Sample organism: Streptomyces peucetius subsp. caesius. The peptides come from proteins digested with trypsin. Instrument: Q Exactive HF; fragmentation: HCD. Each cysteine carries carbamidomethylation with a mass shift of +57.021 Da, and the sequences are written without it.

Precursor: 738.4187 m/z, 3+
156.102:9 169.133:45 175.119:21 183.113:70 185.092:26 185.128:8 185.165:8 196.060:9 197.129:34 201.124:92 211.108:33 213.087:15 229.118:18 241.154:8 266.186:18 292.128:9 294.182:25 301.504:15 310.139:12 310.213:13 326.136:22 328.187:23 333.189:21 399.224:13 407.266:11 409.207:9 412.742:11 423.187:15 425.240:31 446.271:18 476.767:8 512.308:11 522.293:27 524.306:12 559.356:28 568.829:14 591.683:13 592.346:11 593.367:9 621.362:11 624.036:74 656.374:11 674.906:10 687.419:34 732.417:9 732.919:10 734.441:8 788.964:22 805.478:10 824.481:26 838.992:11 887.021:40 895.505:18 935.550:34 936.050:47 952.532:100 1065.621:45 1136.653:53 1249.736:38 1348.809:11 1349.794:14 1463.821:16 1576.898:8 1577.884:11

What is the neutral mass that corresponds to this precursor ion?
Multiplying (m/z − 1.00728) by 3 gives a neutral mass of 2212.234 Da.

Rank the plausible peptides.
EVDPPVLDVLALGAHQLLGTR
Confidence in the match: near certain, 99%

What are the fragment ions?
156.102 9 ?
169.133 45 internal PV-CO
175.119 21 y(1)
183.113 70 ?
185.092 26 internal DP-CO
185.128 8 internal LA
185.165 8 ?
196.060 9 ?
197.129 34 internal PV
201.124 92 a(2)
211.108 33 b(2)-H2O
213.087 15 internal DP
229.118 18 b(2)
241.154 8 ?
266.186 18 ?
292.128 9 ?
294.182 25 internal PPV
301.504 15 ?
310.139 12 internal DPP
310.213 13 internal PVL
326.136 22 b(3)-H2O
328.187 23 internal VLD
333.189 21 y(3)
399.224 13 internal DVLA
407.266 11 internal PPVL
409.207 9 internal VDPP
412.742 11 y(7)(2+)
423.187 15 b(4)-H2O
425.240 31 internal PVLD
446.271 18 y(4)
476.767 8 y(9)(2+)
512.308 11 ?
522.293 27 internal PPVLD
524.306 12 y(10)-H2O(2+)
559.356 28 y(5)
568.829 14 y(11)(2+)
591.683 13 ?
592.346 11 ?
593.367 9 ?
621.362 11 internal PPVLDV
624.036 74 y(18)(3+)
656.374 11 ?
674.906 10 y(13)(2+)
687.419 34 y(6)
732.417 9 y(14)(2+)
732.919 10 y(14)(2+)+i
734.441 8 ?
788.964 22 y(15)(2+)
805.478 10 ?
824.481 26 y(7)
838.992 11 ?
887.021 40 y(17)(2+)
895.505 18 y(8)
935.550 34 y(18)(2+)
936.050 47 y(18)(2+)+i
952.532 100 y(9)
1065.621 45 y(10)
1136.653 53 y(11)
1249.736 38 y(12)
1348.809 11 y(13)
1349.794 14 ?
1463.821 16 y(14)
1576.898 8 y(15)
1577.884 11 ?